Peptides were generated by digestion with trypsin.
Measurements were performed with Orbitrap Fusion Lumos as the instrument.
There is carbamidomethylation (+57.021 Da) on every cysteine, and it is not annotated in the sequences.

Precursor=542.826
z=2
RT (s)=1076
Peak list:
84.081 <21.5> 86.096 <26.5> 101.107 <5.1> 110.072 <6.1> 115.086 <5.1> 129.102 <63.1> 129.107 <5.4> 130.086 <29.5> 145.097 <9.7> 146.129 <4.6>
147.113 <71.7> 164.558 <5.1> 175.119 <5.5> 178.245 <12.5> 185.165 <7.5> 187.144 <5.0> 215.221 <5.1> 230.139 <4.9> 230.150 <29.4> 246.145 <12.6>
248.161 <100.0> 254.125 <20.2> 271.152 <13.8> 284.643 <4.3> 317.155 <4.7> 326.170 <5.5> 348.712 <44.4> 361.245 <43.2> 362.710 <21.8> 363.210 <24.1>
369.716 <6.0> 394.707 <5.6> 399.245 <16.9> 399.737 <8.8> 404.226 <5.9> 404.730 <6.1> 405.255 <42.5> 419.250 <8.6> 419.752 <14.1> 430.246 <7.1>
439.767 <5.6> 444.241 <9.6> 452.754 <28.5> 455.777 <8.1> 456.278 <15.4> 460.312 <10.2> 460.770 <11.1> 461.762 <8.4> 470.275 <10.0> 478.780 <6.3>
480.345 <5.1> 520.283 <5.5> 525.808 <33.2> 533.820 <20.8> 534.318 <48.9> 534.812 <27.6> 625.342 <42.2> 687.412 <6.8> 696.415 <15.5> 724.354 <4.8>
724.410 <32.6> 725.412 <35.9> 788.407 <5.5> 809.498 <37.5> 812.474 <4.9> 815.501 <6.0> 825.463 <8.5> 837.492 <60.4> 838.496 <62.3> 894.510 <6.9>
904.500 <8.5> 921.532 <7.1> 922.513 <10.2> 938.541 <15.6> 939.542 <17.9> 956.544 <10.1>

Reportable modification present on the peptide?
No modifications to list.

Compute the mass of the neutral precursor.
Neutral mass = 2 × (m/z − 1.00728) = 1083.637 Da.

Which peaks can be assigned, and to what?
m/z 84.08: imm K-NH3
m/z 86.10: imm L/I
m/z 101.11: imm K
m/z 129.10: y1-H2O
m/z 130.09: y1-NH3
m/z 147.11: y1
m/z 230.15: y2-H2O
m/z 248.16: y2
m/z 254.13: b2-NH3
m/z 271.15: b2
m/z 326.17: int. PEV
m/z 361.25: y3
m/z 362.71: b6++
m/z 399.25: b3
m/z 419.25: b7++
m/z 460.31: y4
m/z 460.77: b8-H2O++
m/z 533.82: parent-H2O++
m/z 534.32: parent-NH3++
m/z 625.34: b5
m/z 696.42: a6
m/z 724.41: b6
m/z 809.50: a7
m/z 837.49: b7
m/z 838.50: b7 M+1
m/z 938.54: b8
m/z 939.54: b8 M+1

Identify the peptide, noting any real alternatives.
- NRKPEVITK [firm]

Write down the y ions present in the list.
y1, y2, y3 and y4.

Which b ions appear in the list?
b2, b3, b5, b6, b7 and b8.